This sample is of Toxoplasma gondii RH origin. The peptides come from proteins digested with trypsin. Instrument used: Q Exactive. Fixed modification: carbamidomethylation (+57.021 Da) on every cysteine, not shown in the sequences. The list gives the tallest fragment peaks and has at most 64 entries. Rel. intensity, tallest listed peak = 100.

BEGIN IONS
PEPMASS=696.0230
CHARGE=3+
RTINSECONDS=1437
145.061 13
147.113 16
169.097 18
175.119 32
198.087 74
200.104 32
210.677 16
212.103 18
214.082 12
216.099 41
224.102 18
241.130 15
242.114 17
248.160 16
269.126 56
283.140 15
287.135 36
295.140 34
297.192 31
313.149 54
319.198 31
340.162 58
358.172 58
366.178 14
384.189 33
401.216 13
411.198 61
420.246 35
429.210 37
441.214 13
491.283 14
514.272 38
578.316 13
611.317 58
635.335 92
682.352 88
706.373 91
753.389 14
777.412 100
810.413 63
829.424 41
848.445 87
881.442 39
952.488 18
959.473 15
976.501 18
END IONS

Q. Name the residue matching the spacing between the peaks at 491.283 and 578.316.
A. The interval measures 87.033 and matches serine (S), residue mass 87.032.

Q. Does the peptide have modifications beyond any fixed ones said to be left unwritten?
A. No, none to report.

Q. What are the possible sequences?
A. AGSAAAPAKENAAQAAAGSATATK
ID confidence: 99%
Alternatives: none in contention

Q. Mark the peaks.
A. 145.061 (internal-GS); 147.113 (y1); 169.097 (internal-AP); 198.087 (b3-H2O); 200.104 (internal-AQ); 216.099 (b3); 248.160 (y2); 269.126 (b4-H2O); 287.135 (b4); 297.192 (internal-PAK); 319.198 (y3); 340.162 (b5-H2O); 358.172 (b5); 401.216 (a6); 411.198 (b6-H2O); 420.246 (y4); 429.210 (b6); 491.283 (y5); 578.316 (y6); 611.317 (internal-PAKENA); 635.335 (y7); 706.373 (y8); 777.412 (y9); 829.424 (y18(2+)); 848.445 (y10); 959.473 (y11-NH3); 976.501 (y11)